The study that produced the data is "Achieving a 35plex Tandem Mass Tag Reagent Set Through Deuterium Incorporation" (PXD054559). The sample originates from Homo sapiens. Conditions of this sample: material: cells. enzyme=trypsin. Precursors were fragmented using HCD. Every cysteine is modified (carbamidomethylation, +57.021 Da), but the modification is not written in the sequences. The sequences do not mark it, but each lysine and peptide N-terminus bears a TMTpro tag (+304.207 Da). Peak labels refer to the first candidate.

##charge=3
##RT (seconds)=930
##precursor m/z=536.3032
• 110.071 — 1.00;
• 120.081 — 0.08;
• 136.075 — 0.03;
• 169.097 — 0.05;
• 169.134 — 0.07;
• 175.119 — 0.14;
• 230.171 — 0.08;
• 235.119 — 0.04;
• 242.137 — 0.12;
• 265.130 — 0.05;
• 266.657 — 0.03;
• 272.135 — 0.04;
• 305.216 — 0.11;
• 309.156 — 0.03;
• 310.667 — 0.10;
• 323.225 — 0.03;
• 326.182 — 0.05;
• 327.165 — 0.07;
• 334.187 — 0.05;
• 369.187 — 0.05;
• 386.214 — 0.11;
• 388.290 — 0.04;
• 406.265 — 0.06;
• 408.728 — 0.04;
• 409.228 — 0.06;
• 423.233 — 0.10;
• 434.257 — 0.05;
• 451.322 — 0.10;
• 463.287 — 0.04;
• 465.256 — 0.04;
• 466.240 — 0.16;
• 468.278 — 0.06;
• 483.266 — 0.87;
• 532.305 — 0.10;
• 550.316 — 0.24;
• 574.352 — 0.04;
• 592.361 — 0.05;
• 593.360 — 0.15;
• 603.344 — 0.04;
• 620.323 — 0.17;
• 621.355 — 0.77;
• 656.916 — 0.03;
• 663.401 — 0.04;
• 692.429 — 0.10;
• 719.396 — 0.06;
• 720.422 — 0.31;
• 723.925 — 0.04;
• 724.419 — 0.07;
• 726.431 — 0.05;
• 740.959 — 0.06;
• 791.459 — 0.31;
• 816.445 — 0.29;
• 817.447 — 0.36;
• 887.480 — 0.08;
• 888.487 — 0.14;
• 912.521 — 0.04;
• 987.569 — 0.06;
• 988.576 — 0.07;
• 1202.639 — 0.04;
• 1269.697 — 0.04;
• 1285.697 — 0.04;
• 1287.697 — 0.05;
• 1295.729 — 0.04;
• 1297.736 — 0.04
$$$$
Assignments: 110.071 imm. H, 483.266 y4, 621.355 b4, 791.459 b6, 720.422 b5, 816.445 y7, 550.316 b3, 620.323 y5, 466.240 y4-NH3, 593.360 a4, 175.119 y1, 242.137 y4 2+, 305.216 cleaved tag, 386.214 y3, 310.667 y5 2+, 532.305 b3-H2O, 692.429 a5, 887.480 y8, 988.576 b8 M+1, 406.265 b1, 987.569 b8, 719.396 y6, 334.187 int PVH, 369.187 y3-NH3, 169.097 int AP, 465.256 y4-H2O, 603.344 b4-H2O, 272.135 y2-NH3, 408.728 y7 2+, 463.287 b2, 235.119 int HP, 309.156 int PPN
Suggested sequence: TGSAVAPVHPPNR
Posterior probability: 0.99
PTMs: only the fixed ones; Matched intensity: 73%; Cleavages seen: 11 of 12; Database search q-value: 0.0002; Taxon: Homo sapiens